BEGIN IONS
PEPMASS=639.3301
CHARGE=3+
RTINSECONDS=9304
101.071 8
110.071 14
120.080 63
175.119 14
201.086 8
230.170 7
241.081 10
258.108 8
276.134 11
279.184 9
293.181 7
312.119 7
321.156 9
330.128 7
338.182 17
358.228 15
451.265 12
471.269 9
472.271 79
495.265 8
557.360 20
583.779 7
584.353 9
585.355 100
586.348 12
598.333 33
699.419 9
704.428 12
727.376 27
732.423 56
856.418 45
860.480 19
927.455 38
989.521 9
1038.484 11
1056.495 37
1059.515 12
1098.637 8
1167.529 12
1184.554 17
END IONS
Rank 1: (tmt)-QNLFQEAEEFLYR
Confidence in the match: secure
Molecular formula: C85[13C]4H131N20[15N]O26; Calculated mass: 1914.9679 Da; Error: +0.3 ppm; Explained intensity: 87%; Backbone bonds with an ion: 12 of 12; Taxon: Felis catus
Peak assignments:
  175.119 y_1
  338.182 y_2
  451.265 y_3
  598.333 y_4
  727.376 y_5
  856.418 y_6
  927.455 y_7
  1056.495 y_8
  1184.554 y_9
  358.228 b_1
  472.271 b_2
  585.355 b_3
  732.423 b_4
  860.480 b_5
  989.521 b_6
  321.156 y_2-NH3
  1038.484 y_8-H2O
  1167.529 y_9-NH3
  583.779 y_9-H2O²⁺
  557.360 a_3
  704.428 a_4
  201.086 internal EA
  258.108 internal QE
  276.134 internal FQ
  312.119 internal EAE-H2O
  330.128 internal EAE
  101.071 imm Q
  120.080 imm F
  230.170 intact tag

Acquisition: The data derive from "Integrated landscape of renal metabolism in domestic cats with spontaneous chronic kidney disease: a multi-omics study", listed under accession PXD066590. The analysed material came from Felis catus. Conditions of this sample: material: kidney medulla. The proteins underwent trypsin digestion. Mass spectrometer used: Orbitrap Fusion Lumos.